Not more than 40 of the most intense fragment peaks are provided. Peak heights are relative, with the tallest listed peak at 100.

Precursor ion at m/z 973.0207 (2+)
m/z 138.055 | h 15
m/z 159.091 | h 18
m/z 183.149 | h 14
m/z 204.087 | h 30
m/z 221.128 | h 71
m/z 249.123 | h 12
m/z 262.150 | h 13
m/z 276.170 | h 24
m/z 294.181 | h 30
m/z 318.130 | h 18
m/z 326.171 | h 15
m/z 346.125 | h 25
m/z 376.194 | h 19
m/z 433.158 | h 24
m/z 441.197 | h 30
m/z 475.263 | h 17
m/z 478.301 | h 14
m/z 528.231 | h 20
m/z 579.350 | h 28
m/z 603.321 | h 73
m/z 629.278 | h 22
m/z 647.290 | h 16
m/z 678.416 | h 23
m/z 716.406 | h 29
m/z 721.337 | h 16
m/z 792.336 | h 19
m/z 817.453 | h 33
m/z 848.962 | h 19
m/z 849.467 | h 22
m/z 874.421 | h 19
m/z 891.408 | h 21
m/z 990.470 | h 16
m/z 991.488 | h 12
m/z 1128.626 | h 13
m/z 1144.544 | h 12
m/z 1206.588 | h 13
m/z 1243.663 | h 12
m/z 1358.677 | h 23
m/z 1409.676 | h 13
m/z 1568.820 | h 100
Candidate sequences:
* TFKPLDDSTYVVTALFK (confidence 0.99)
Modifications: none | Chemical formula: C92H141N19O27 | Precursor mass error: +1.2 ppm | Share of listed intensity explained: 50% | Backbone bonds with an ion: 9 of 16 | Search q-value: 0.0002 | From protein: Apolipophorins (apolpp, Q9V496) | Residues: 1836-1852 | Organism: Drosophila melanogaster | Residues the ladder does not order: T1-F2, P4-L5, S8-V11, A14-L15, F16-K17
What each peak is: 1568.82 (y14); 221.13 (a2); 294.18 (y2); 441.20 (int PLDD); 579.35 (y5); 276.17 (y2-H2O); 678.42 (y6); 1358.68 (y12); 849.47 (y15 2+ 13C); 629.28 (int PLDDST); 528.23 (int PLDDS); 848.96 (y15 2+); 326.17 (int PLD); 478.30 (y4); 1128.63 (y10); 1243.66 (y11); 249.12 (b2)

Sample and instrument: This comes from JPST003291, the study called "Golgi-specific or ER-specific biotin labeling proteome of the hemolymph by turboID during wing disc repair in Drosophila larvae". The sample material stems from Drosophila melanogaster. Sample conditions: material: larval hemolymph; genotype: fat body Mgat2-V5-TurboID (Golgi-targeted); treatment: wing disc ablation. Proteolytic enzyme: trypsin. Measured on Q Exactive (HCD).